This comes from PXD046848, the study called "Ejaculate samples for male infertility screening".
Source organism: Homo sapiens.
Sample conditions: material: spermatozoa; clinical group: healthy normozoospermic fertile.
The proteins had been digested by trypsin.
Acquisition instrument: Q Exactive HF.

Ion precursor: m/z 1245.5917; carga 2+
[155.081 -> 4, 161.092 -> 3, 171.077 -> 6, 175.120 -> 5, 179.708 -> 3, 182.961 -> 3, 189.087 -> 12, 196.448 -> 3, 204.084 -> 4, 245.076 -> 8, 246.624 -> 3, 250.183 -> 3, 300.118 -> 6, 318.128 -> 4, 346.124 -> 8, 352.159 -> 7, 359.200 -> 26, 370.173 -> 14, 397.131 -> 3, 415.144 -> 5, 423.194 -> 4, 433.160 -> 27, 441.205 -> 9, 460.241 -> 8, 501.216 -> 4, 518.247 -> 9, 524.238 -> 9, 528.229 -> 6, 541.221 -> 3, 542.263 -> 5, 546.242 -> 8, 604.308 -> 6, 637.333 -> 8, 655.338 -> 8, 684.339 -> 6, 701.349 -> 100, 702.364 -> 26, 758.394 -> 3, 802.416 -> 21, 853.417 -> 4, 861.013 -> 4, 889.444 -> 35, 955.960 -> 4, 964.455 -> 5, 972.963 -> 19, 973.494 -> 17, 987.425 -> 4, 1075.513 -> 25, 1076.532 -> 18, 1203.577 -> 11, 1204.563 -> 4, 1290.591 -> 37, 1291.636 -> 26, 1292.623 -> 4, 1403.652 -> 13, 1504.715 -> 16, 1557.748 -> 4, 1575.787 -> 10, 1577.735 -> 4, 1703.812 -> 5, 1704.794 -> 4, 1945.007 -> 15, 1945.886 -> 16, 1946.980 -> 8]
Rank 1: STEDLPGSQATLSQWSTPGSTPSR [high]
Modified residues: none
Elemental formula: C104H164N30O41
Calculated monoisotopic mass: 2489.1670 Da
Error: +0.7 ppm
Share of listed intensity explained: 63%
Protein's organism: Homo sapiens
Neutral mass: 2489.169 Da
Residues the ladder does not order: S1-T2, P6-S8, T11-L12, G19-T21, P22-S23
Identified fragments: {"155.081": "int. PG", "161.092": "a2", "171.077": "b2-H2O", "175.120": "y1", "189.087": "b2", "245.076": "int. ED", "300.118": "b3-H2O", "318.128": "b3", "346.124": "int. TED", "359.200": "y3", "370.173": "int. PGSQ", "415.144": "b4-H2O", "433.160": "b4", "518.247": "a5", "528.229": "b5-H2O", "546.242": "b5", "604.308": "y6", "684.339": "y7-NH3", "701.349": "y7", "802.416": "y8", "889.444": "y9", "964.455": "y19-NH3²⁺", "972.963": "y19²⁺", "1075.513": "y10", "1203.577": "y11", "1290.591": "y12", "1504.715": "y14", "1557.748": "y15-H2O", "1575.787": "y15", "1703.812": "y16"}